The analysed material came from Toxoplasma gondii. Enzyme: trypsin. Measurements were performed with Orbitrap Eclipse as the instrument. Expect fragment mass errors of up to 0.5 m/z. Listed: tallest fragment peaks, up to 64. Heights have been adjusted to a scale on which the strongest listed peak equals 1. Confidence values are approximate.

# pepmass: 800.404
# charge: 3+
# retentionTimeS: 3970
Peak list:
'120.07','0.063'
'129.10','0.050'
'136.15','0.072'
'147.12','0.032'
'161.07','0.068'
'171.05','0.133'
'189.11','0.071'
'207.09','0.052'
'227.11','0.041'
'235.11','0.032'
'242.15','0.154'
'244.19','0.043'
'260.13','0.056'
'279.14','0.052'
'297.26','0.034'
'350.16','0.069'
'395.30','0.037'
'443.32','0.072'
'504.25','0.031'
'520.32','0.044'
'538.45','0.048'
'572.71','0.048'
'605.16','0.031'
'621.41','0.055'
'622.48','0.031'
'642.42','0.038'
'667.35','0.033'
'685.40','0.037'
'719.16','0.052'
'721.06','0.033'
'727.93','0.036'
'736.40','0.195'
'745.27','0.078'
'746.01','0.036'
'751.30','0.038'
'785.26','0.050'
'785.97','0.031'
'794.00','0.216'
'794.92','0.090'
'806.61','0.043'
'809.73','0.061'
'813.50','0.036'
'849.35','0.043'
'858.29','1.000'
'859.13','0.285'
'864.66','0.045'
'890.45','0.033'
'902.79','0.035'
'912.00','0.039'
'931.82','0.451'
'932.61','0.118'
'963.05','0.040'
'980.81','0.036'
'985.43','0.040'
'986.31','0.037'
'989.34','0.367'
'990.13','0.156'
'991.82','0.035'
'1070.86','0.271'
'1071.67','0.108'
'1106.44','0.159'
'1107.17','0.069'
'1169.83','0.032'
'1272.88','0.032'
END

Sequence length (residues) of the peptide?
21 amino acid residues.

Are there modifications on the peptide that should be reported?
Yes, the peptide bears carbamidomethylation on C16.

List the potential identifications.
TSAYDFPEATFVTRPC(+57.02)LPAKK (high)

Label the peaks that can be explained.
y1 (147.12); y4 (443.32); y7 (813.50); y10 (1169.83); y14 2+ (809.73); y15 2+ (858.29); y16 2+ (931.82); y17 2+ (989.34); y19 2+ (1106.44); b2 (189.11); b3 (260.13); b6 (685.40); b14 2+ (794.00); b2-H2O (171.05); b3-H2O (242.15); b5-H2O (520.32); b6-H2O (667.35); a2 (161.07); y13-NH3 2+ or y13-H2O 2+ (736.40); y18 2+ or y9 (1070.86); imm F (120.07); imm Y (136.15)

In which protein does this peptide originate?
Doublecortin domain-containing protein (TGME49_256030, A0A125YHL5), residues 45 to 65.

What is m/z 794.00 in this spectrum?
The ion observed at m/z 794.00 is b14 2+. It represents the first 14 residues (TSAYDFPEATFVTR), charge 2+.

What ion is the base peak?
The peak at m/z 858.29 is the ion y15 2+, which here means the last 15 residues (PEATFVTRPCLPAKK), charge 2+.

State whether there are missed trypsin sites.
Uncut after K20; total 1.